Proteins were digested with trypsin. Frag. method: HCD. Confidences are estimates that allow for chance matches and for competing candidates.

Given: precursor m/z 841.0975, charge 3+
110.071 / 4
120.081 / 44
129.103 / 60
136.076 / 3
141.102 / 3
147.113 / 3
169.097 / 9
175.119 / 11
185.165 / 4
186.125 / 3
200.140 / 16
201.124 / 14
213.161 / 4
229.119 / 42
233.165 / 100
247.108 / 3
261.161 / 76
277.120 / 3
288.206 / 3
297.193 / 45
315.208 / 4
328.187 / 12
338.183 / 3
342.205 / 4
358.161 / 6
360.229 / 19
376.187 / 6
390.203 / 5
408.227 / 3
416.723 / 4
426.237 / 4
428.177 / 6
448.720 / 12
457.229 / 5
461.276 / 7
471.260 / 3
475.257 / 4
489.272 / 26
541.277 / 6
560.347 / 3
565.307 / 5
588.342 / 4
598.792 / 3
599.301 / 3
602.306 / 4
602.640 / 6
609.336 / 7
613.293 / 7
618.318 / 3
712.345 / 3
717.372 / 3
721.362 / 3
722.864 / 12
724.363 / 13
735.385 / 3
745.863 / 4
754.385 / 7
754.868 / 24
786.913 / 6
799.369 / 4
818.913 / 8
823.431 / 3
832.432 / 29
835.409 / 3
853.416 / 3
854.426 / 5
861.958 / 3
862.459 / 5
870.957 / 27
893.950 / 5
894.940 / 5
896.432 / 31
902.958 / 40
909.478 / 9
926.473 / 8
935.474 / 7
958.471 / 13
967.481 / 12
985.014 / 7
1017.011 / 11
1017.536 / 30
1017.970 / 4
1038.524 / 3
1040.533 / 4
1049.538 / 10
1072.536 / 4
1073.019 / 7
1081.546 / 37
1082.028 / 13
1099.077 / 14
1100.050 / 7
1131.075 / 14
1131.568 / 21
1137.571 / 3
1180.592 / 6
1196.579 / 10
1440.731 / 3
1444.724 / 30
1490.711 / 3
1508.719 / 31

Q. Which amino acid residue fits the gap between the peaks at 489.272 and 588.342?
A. Gap of 99.070 observed, consistent with residue mass 99.068 for valine (V).

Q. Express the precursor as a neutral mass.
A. It is 2520.271 Da, since (m/z − 1.00728) × 3 gives that value.

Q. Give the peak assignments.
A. 120.081 immonium F, 136.076 immonium Y, 141.102 internal PA-CO, 169.097 internal PA, 175.119 y1, 185.165 internal IV-CO, 186.125 internal GK, 200.140 internal AK, 201.124 internal VE-CO, 213.161 internal IV, 229.119 internal VE, 233.165 a2, 261.161 b2, 297.193 internal PAK, 328.187 internal VEV, 338.183 y2, 342.205 internal IVE, 358.161 internal EVE, 360.229 b3, 416.723 y8-CH4SO 2+, 426.237 internal EPAK, 428.177 internal PSQN[+0.9840], 448.720 y8 2+, 457.229 internal VEVE, 461.276 a4, 471.260 b4-H2O, 489.272 b4, 541.277 y10 2+, 560.347 a5, 565.307 y5, 588.342 b5, 598.792 y11 2+, 609.336 internal PAKPSQ, 613.293 internal PSQN[+0.9840]GK, 712.345 y6, 721.362 y20 3+, 722.864 y14-CH4SO 2+, 735.385 y7-CH4SO, 745.863 y14-H2O 2+, 754.385 y21 3+, 754.868 y14 2+, 786.913 y15-CH4SO 2+, 799.369 y7, 818.913 y15 2+, 832.432 y8-CH4SO, 854.426 y16 2+, 861.958 b16 2+, 862.459 b16 2+ 13C, 870.957 y17-CH4SO 2+, 893.950 y17-H2O 2+, 896.432 y8, 902.958 y17 2+, 935.474 y18-CH4SO 2+, 958.471 y18-H2O 2+, 967.481 y18 2+, 985.014 y19-CH4SO 2+, 1017.011 y19 2+, 1072.536 y20-H2O 2+, 1073.019 y20-NH3 2+, 1081.546 y10, 1131.075 y21 2+, 1131.568 y21 2+ 13C, 1196.579 y11, 1440.731 b13, 1444.724 y14-CH4SO, 1490.711 y14-H2O, 1508.719 y14

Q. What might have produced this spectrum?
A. FIVEVEPAKPSQN[+0.9840]GKPSM[+15.9949]GAVYR (firm)